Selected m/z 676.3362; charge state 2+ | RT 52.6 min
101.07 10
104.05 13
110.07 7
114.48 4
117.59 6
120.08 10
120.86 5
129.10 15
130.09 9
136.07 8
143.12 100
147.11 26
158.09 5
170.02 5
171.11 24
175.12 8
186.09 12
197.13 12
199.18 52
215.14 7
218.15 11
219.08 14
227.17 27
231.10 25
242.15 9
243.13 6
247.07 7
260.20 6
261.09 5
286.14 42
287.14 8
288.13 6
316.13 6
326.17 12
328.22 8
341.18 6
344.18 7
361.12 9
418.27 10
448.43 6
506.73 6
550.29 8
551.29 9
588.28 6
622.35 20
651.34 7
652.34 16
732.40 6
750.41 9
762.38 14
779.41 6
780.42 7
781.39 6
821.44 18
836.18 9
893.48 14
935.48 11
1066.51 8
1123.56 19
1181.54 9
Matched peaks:
y1+	147.11
y2+	260.20
y4+	418.27
y6+	622.35
y7+	750.41
y8+	821.44
y9+	935.48
y11+	1181.54
b2+	171.11
b3+	286.14
y1-H2O+	129.10
y1-NH3+	130.09
y7-H2O+	732.40
a2+	143.12
int NA-CO	158.09
int NA	186.09
int TL-H2O	197.13
int TL	215.14
int DM-CO	219.08
int DM	247.07
int DMN	361.12
imm Q	101.07
imm M	104.05
imm F	120.08
Sequences that fit:
1. AVDMNAQGFGTLK, 99%
Modified residues: none | Chemical formula: C58H94N16O19S | Monoisotopic mass: 1350.6602 Da | Mass error: -1.7 ppm | Matched intensity: 52% | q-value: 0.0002 | From protein: Putative nitrite oxidoreductase, membrane subunit (NITMOv2_0740, A0A0K2G877) | Organism: Nitrospira moscoviensis | Precursor neutral mass: 1350.658 Da | Order not shown by the fragments: A1-V2, G8-F9, G10-T11

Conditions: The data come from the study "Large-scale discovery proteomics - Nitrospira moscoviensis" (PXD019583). Derived from Nitrospira moscoviensis. Conditions of this sample: run type: fraction series; strain: M-1; genome: NZ_CP011801.1; material: cells; medium: NOB mineral salts medium with nitrite; setting: membrane bioreactor, steady state; extract: soluble protein fraction, high pH reversed-phase fractionated; fraction: high pH fraction 5. Peptides were produced with trypsin as the protease. Instrument: Q Exactive.